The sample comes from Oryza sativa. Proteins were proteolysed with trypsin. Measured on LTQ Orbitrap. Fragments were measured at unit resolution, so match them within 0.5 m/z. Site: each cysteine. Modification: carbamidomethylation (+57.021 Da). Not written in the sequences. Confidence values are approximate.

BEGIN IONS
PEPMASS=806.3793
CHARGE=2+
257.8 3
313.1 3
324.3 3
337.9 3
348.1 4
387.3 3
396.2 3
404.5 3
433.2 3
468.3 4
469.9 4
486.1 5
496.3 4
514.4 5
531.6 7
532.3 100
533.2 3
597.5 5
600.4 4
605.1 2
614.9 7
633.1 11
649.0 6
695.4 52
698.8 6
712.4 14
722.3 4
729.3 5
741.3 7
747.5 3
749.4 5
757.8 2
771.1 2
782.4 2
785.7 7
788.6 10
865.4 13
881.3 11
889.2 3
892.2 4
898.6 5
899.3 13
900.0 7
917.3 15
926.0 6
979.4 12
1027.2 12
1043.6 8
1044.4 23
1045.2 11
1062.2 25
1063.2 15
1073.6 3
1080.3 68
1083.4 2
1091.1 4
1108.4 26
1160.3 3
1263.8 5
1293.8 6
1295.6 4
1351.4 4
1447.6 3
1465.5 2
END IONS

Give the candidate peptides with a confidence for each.
1. STESVENGLYPSSNK 99%

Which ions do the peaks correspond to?
532.3 y5+
1080.3 b10+
695.4 y6+
1108.4 y10+
1062.2 b10-H2O+
917.3 b9+
1063.2 b10-H2O+ 13C
712.4 y13++
865.4 y8+
899.3 b9-H2O+
979.4 y9+
633.1 b6+
729.3 b7-H2O+
486.1 b5-H2O+
348.1 y3+
1351.4 b13+
433.2 y8++
1447.6 b14-H2O+
533.2 y5+ 13C
605.1 a6+
1465.5 b14+

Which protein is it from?
Btz domain-containing protein (OsJ_02456, B9EXV3), residues 509 to 523; the same sequence is also encoded elsewhere (other genes: 2).

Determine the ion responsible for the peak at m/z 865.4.
m/z 865.4: y8+, the last 8 residues (GLYPSSNK), charge 1+.

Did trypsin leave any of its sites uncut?
Zero.